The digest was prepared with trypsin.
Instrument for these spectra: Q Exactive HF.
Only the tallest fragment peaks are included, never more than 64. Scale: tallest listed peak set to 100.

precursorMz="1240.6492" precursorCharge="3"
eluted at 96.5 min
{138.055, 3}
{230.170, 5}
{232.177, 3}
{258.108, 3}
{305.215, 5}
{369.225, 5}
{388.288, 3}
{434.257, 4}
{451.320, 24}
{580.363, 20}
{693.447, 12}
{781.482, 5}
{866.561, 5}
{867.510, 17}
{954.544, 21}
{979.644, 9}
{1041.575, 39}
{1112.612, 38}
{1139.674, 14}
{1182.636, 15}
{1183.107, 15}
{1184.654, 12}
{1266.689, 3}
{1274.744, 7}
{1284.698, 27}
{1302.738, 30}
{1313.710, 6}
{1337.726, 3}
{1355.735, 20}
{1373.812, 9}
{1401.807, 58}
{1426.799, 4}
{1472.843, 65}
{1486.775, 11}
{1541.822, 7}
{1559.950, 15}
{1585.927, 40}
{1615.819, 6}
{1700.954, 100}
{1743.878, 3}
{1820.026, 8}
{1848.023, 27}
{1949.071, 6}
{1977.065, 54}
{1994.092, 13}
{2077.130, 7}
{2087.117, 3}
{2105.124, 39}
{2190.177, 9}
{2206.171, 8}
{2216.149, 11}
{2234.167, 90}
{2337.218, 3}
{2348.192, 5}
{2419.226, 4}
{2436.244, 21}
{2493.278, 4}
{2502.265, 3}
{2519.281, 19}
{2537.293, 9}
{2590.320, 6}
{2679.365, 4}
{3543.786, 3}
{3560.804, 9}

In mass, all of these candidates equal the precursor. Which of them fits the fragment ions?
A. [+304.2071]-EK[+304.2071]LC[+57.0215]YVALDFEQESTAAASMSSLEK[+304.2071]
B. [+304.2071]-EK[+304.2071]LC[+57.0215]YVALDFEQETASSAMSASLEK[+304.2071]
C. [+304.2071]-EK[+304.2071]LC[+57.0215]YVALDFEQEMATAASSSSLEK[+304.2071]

C, peptide [+304.2071]-EK[+304.2071]LC[+57.0215]YVALDFEQEMATAASSSSLEK[+304.2071]. Matched b and y ions stand at 21 for A, 20 for B and 29 for C.

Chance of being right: 99%
Identified fragments: 258.108 is internal-EQ | 305.215 is cleaved tag | 434.257 is b1 | 451.320 is y1 | 580.363 is y2 | 693.447 is y3 | 866.561 is b2 | 867.510 is y5 | 954.544 is y6 | 979.644 is b3 | 1041.575 is y7 | 1112.612 is y8 | 1139.674 is b4 | 1183.107 is b14^2 | 1266.689 is y10-H2O | 1274.744 is a5 | 1284.698 is y10 | 1302.738 is b5 | 1337.726 is y11-H2O | 1355.735 is y11 | 1373.812 is a6 | 1401.807 is b6 | 1472.843 is b7 | 1486.775 is y12 | 1585.927 is b8 | 1615.819 is y13 | 1700.954 is b9 | 1743.878 is y14 | 1820.026 is a10 | 1848.023 is b10 | 1949.071 is a11 | 1977.065 is b11 | 2077.130 is a12 | 2087.117 is b12-H2O | 2105.124 is b12 | 2206.171 is a13 | 2216.149 is b13-H2O | 2234.167 is b13 | 2348.192 is b14-NH3 | 2419.226 is b15-NH3 | 2436.244 is b15 | 2519.281 is b16-H2O | 2537.293 is b16 | 2590.320 is b17-H2O | 2679.365 is b18